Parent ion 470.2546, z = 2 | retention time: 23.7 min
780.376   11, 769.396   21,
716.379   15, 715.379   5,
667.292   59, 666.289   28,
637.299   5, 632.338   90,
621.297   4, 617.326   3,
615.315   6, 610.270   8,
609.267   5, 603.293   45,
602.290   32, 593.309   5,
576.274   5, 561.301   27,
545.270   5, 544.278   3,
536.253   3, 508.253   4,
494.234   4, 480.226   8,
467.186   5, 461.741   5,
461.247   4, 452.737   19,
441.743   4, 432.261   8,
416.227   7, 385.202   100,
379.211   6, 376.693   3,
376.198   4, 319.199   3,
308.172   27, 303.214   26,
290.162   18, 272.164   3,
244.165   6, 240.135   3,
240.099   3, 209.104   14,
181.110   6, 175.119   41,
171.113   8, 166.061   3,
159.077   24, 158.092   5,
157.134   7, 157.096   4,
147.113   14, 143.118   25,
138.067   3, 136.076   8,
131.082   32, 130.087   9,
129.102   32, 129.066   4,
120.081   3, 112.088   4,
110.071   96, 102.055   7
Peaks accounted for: 102.055 (imm(E)); 110.071 (imm(H)); 112.088 (imm(R-NH3)); 143.118 (a2); 158.092 (y1-NH3); 171.113 (b2); 175.119 (y1); 181.110 (internal HA-CO); 209.104 (internal HA); 290.162 (b3-H2O); 303.214 (y2); 308.172 (b3); 376.198 (y6-H2O++); 376.693 (y6-NH3++); 379.211 (b4); 385.202 (y6++); 432.261 (y3); 441.743 (y7++); 461.247 (precursor-H2O++); 461.741 (precursor-NH3++); 467.186 (internal HAEE); 508.253 (b5); 544.278 (y4-NH3); 561.301 (y4); 615.315 (y5-NH3); 632.338 (y5); 637.299 (b6); 769.396 (y6)
Peptide matches:
1. GLHAEEKR | secure
Formula: C39H66N14O13 | Monoisotopic mass: 938.4934 Da | Bonds covered: 7 of 7 | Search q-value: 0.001 | Protein match: Cytosol aminopeptidase domain-containing protein (101742623, A0A8R1WH99) | Position in protein: 154-161 | Taxon: Bombyx mori | Observed mass: 938.495 Da | Peptide ends: one end was not made by the enzyme | Order not fixed by the main ion series: none

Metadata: Species sampled: Bombyx mori. Conditions of this sample: material: whole animal; time: pupa, day 3 post-pupation; stage: pupa. The enzyme used for digestion was trypsin. The measurements used Orbitrap Exploris 480 as the mass spectrometer and HCD for fragmentation.